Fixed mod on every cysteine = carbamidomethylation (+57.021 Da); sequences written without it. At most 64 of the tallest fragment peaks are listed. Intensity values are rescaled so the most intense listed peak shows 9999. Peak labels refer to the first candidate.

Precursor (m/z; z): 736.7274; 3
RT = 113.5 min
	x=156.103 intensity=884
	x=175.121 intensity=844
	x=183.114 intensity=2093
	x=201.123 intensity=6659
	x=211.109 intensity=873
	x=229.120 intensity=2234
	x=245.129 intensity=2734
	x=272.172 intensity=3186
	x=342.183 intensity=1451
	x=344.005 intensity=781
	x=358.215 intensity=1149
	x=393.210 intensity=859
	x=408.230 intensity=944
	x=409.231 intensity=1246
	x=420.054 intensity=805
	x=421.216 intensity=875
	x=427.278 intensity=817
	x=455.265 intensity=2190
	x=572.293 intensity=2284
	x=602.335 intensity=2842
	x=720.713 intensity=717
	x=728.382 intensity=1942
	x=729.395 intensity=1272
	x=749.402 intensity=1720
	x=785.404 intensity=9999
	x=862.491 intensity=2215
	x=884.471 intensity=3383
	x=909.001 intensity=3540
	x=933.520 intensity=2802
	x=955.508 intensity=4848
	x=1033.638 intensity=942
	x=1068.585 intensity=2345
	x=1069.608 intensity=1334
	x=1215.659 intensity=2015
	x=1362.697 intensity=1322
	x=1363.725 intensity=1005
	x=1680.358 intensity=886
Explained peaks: 175.121 [y1]; 272.172 [y2]; 409.231 [y3]; 572.293 [y4]; 728.382 [y6]; 785.404 [y7]; 393.210 [y7^2]; 884.471 [y8]; 955.508 [y9]; 1068.585 [y10]; 1215.659 [y11]; 909.001 [y16^2]; 229.120 [b2]; 211.109 [b2-18]; 201.123 [a2]; 245.129 [int PF]; 342.183 [int PPF]; 358.215 [int PFL]; 408.230 [int FLF]; 455.265 [int PPFL]; 602.335 [int PPFLF]; 749.402 [int PPFLFF]
Rank 1: EVYPPFLFFLAVGGVYHPR (99%)
Error: +1.6 ppm | Share of listed intensity explained: 76% | Backbone bonds with an ion: 12 of 18 | Protein: Glutathione S-transferase 3, mitochondrial (MGST3, O14880) | Residues: 66-84 | Protein's organism: Homo sapiens | Precursor neutral mass: 2207.160 Da | Specificity: one end was not made by the enzyme

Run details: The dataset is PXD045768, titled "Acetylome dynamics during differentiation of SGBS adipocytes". Biological source: Homo sapiens. Sample conditions: strain: SGBS; material: differentiating adipocytes (cells); treatment: adipogenic differentiation; extract: acetyl-lysine immunoaffinity enriched peptides. The digesting enzyme was trypsin. Acquisition instrument: Q Exactive HF.